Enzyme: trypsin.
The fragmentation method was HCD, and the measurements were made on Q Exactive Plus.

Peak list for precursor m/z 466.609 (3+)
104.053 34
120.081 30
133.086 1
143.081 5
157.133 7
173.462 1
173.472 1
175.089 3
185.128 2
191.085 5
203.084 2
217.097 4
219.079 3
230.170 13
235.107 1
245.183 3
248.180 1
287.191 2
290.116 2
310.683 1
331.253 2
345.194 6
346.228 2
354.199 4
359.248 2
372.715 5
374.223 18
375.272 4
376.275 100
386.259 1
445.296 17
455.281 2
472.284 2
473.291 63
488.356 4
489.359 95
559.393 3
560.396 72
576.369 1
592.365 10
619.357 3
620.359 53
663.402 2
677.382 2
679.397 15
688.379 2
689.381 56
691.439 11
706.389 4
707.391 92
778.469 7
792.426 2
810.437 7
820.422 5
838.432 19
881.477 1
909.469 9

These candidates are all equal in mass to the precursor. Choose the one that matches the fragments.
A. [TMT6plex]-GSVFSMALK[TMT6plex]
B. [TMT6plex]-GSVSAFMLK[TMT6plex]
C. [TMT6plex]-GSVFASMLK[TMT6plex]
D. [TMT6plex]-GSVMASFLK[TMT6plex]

A fits best. In terms of matched b and y ions, the counts are 13 for A, 7 for B, 9 for C and 7 for D.

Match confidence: very likely
Marked peaks: {"y1": 376.275, "y2": 489.359, "y2^2": 245.183, "y3": 560.396, "y4": 691.439, "y5": 778.469, "b1": 287.191, "b2": 374.223, "b3": 473.291, "b4": 620.359, "b5": 707.391, "b6": 838.432, "b7": 909.469, "y1-NH3": 359.248, "b3-H2O": 455.281, "b5-H2O": 689.381, "b6-H2O": 820.422, "a3": 445.296, "a4": 592.365, "a5": 679.397, "a6": 810.437, "a7": 881.477, "int AL-CO": 157.133, "int MA-CO": 175.089, "int AL": 185.128, "int SM-CO": 191.085, "int MA": 203.084, "int FS-H2O": 217.097, "int SM": 219.079, "int FS": 235.107, "int SMA": 290.116, "imm M": 104.053, "imm F": 120.081, "intact tag": 230.170}